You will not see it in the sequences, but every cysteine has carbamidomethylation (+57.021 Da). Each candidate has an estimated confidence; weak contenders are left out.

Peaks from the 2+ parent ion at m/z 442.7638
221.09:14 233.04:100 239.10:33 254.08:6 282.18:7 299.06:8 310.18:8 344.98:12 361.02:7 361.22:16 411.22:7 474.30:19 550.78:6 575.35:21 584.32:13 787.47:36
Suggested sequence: [Acetyl]-PK[Acetyl]TISVR [firm]
PTMs: acetylation on the N-terminus and acetylation on K2 | Precursor error: +0.4 ppm | Explained intensity: 25% | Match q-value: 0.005 | Protein: Moesin (MSN, P26038)
Identified fragments:
282.18  a(2)+
310.18  b(2)+
361.22  y(3)+
411.22  b(3)+
474.30  y(4)+
575.35  y(5)+

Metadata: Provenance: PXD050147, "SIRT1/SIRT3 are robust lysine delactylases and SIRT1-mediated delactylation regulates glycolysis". The sample comes from Homo sapiens. The sample: strain: HepG2; material: cells; health: hepatoblastoma; genotype: wild type; extract: lysine lactylation peptide enrichment (pan anti-Kla). Digested with trypsin. How were the spectra acquired? On Q Exactive HF, using HCD.